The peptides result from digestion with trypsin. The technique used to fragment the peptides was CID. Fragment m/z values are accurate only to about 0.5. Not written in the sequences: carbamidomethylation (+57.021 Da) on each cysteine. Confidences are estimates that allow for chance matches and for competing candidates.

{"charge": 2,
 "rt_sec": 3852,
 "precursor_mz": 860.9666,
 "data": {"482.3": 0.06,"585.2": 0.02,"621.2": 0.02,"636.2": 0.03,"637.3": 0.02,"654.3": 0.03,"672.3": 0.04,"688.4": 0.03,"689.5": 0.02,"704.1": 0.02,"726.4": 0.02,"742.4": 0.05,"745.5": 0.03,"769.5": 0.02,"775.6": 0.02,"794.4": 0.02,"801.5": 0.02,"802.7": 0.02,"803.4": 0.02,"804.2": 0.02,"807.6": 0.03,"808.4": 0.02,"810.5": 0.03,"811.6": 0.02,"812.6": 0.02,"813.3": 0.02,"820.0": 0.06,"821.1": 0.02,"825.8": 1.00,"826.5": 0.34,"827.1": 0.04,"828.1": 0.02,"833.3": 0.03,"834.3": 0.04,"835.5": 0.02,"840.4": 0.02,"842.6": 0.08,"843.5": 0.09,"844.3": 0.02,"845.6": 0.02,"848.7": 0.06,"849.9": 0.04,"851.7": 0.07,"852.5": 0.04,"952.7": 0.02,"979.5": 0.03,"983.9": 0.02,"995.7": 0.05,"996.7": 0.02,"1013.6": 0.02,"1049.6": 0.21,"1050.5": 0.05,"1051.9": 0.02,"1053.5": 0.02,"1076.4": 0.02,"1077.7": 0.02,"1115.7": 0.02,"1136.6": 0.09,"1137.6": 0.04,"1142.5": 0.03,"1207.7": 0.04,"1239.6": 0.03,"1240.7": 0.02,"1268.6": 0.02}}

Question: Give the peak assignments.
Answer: y4 = 482.3, b7-H2O = 654.3, b7 = 672.3, y6 = 742.4, b10 = 979.5, y9 = 1049.6, y9 M+1 = 1050.5, y10 = 1136.6, y10 M+1 = 1137.6, y11 = 1207.7, b12 = 1239.6, b12 M+1 = 1240.7

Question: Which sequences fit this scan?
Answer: SPESLASPPLPYPPLR
P(correct): 98%

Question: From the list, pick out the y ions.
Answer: y4, y6, y9, y10 and y11.